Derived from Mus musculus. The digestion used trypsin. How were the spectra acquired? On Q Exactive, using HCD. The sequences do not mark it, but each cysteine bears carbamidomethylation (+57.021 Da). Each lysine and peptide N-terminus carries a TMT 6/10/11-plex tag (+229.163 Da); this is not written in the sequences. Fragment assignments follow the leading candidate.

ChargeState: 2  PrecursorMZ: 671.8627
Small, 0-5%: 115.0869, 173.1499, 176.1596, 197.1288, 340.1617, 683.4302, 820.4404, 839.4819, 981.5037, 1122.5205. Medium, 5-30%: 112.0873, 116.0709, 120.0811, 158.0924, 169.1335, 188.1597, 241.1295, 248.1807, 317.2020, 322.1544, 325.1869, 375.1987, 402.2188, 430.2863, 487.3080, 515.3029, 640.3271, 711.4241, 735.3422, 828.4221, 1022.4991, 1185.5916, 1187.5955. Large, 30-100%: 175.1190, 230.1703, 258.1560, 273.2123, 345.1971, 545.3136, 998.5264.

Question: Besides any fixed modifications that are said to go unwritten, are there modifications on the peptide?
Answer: Yes (deamidation on Q9).

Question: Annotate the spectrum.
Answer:
345.1971 → b1
998.5264 → y9
230.1703 → whole tag
175.1190 → y1
375.1987 → y3
515.3029 → b3
158.0924 → y1-NH3
487.3080 → a3
325.1869 → internal-NLP
828.4221 → y7
317.2020 → a1
112.0873 → imm(R-NH3)
430.2863 → a2
839.4819 → b6
981.5037 → y9-NH3

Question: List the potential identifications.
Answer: DLGNLPEAQ[Deamidated]R
ID confidence: 95%
Close rivals: none